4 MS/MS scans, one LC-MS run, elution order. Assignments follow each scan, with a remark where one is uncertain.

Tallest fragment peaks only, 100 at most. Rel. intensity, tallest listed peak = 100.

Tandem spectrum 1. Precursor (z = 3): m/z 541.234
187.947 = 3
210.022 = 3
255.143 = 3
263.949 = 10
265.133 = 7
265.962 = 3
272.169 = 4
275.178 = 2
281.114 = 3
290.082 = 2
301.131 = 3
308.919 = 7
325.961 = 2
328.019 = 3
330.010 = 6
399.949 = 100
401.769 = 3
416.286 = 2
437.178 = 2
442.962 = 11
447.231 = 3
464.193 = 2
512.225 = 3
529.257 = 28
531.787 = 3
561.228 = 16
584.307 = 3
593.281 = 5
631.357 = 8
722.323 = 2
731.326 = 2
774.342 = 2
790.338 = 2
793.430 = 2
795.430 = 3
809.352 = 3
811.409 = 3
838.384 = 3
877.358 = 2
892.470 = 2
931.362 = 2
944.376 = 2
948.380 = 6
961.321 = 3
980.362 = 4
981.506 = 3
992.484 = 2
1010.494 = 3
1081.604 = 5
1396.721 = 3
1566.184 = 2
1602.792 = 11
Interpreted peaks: none
First choice: no confident match

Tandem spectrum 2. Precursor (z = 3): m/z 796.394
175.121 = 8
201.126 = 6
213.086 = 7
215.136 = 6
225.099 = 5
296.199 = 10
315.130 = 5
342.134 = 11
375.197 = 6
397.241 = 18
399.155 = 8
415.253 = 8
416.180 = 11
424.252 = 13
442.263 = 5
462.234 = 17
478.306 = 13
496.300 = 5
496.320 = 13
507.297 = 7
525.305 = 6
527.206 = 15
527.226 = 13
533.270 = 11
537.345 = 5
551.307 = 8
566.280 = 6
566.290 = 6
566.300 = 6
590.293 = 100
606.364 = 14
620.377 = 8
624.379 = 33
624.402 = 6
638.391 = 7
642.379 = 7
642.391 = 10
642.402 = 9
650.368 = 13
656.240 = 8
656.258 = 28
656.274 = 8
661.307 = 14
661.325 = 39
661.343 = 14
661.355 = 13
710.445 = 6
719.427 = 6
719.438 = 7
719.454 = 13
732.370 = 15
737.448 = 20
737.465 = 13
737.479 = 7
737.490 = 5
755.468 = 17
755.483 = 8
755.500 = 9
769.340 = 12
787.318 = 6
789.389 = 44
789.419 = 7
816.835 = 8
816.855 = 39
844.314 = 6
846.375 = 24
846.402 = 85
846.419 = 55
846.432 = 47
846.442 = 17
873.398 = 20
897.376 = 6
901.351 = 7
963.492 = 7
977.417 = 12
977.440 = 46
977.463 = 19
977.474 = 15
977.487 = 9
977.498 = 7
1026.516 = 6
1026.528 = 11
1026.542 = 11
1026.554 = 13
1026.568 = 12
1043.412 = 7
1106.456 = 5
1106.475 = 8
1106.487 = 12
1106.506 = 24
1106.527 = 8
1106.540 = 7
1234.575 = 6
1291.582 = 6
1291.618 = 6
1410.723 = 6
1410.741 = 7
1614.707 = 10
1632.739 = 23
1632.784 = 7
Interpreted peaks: none
First choice: no confident match

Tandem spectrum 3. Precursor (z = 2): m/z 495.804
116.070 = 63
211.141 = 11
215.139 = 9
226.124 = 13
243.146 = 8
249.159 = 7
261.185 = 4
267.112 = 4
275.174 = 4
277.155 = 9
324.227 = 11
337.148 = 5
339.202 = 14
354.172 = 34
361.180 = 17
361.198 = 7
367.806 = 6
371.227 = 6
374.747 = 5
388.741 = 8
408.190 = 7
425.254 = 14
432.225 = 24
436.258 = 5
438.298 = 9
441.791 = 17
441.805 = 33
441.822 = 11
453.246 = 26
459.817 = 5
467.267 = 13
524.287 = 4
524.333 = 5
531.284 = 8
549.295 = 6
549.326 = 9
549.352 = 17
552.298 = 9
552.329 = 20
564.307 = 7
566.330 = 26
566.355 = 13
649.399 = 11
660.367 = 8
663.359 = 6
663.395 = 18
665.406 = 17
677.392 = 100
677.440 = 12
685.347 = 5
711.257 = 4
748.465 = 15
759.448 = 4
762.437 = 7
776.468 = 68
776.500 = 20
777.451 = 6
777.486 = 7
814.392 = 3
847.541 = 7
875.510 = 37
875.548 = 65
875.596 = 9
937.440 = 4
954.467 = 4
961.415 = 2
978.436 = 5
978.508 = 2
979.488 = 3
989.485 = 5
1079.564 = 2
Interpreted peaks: none
First choice: not identified

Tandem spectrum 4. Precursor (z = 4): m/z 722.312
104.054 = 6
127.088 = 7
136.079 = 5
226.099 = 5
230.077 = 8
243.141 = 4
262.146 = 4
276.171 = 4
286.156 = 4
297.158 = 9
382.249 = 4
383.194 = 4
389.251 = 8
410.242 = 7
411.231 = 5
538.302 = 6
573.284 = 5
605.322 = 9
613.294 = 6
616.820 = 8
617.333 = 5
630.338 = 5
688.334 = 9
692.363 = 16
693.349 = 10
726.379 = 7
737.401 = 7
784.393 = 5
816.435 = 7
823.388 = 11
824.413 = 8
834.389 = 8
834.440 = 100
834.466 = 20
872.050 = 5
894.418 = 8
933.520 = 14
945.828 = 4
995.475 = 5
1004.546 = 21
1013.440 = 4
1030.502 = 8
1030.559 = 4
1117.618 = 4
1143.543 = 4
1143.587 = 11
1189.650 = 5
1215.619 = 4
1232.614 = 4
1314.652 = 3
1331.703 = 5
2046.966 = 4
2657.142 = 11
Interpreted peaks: none
First choice: unidentified

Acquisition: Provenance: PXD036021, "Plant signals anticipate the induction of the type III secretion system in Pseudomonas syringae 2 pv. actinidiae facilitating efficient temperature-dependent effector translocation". Sampled organism(s): Pseudomonas syringae. Protease for the digest: trypsin. Instrument of acquisition: TripleTOF 5600.